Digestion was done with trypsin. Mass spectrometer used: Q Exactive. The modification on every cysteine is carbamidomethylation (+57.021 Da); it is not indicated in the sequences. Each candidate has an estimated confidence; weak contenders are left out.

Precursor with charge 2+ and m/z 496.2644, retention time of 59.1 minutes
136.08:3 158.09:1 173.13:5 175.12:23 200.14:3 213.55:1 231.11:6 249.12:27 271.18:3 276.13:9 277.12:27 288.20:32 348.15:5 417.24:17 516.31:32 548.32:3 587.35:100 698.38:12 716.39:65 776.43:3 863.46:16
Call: GAFEAVELR
Estimated probability: 99%
Other candidates: n/a
Formula: C44H70N12O14
Mass error: +0.8 ppm
Explained intensity: 94%
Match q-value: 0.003
Neutral mass: 990.514 Da
Cleavage: one end was not made by the enzyme
Marked peaks:
y1 +R 175.12
y2 +L 288.20
y3 +E 417.24
y4 +V 516.31
y5 +A 587.35
y6 +E 716.39
y7 +F 863.46
b3 +GAF 276.13
y1-NH3 158.09
y2-NH3 271.18
y6-H2O 698.38
int(FE-CO) 249.12
int(FE) 277.12
int(AFE) 348.15